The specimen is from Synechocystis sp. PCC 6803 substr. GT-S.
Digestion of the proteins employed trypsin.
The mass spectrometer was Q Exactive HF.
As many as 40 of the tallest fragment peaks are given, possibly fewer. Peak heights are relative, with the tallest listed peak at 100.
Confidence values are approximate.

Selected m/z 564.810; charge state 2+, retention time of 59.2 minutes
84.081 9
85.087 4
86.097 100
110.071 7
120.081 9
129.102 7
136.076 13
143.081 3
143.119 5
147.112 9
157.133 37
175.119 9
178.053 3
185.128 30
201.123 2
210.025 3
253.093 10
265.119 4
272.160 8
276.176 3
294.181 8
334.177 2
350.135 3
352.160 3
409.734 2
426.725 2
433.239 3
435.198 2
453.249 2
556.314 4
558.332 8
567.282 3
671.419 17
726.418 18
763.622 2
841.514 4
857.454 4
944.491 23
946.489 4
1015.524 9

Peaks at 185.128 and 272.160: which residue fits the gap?
Delta = 87.032; match: serine (S) (residue mass 87.032).

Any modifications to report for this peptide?
None to report.

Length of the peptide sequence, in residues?
Its length is 10 residues.

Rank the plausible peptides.
IASMGIYVFK (0.99)

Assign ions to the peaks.
84.08 -> imm K-17 | 86.10 -> imm L/I | 120.08 -> imm F | 129.10 -> y1-18 | 136.08 -> imm Y | 147.11 -> y1 | 157.13 -> a2 | 185.13 -> b2 | 272.16 -> b3 | 294.18 -> y2 | 334.18 -> int. GIY | 556.31 -> y4 | 726.42 -> y6 | 857.45 -> y7 | 944.49 -> y8 | 1015.52 -> y9

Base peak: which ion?
The signal at m/z 86.097 is annotated imm L/I: the immonium ion of leucine or isoleucine.